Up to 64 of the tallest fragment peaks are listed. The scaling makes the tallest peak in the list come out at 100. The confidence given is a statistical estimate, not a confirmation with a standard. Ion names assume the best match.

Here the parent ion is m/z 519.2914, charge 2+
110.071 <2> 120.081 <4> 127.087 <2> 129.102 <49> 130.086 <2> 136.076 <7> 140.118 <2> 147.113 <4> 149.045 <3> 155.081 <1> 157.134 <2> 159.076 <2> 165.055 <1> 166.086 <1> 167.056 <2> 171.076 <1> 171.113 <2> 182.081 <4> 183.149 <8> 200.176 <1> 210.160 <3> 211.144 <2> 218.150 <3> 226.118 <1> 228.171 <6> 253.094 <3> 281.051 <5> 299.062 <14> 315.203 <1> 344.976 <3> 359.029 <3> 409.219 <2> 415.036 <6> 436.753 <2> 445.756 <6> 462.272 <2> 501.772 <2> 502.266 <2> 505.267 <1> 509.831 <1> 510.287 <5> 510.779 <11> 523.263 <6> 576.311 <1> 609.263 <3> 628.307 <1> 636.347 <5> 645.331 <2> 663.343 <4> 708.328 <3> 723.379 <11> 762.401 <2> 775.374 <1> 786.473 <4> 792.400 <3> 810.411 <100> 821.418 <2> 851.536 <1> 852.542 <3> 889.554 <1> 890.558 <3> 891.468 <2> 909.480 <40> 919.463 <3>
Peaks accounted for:
166.086 y1
409.219 y3
523.263 y4
636.347 y5
723.379 y6
810.411 y7
909.480 y8
228.171 b2
315.203 b3
436.753 b8^2+
792.400 y7-H2O
891.468 y8-H2O
210.160 b2-H2O
211.144 b2-NH3
200.176 a2
510.287 parent-H2O^2+
510.779 parent-NH3^2+
120.081 F immonium
Candidates:
#1 KVSSINSRF - 0.99
Elemental formula: C45H76N14O14
Species: Homo sapiens
Neutral mass: 1036.568 Da
Residues whose order the peaks leave open: S7-R8

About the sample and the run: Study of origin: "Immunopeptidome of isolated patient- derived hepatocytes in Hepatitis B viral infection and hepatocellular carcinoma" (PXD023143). Sample: Homo sapiens. Recorded for this sample: extract: HLA-I bound peptides (immunoprecipitation). No digest: the peptides were measured without adding a protease. Recorded with HCD fragmentation (instrument: Orbitrap Fusion Lumos).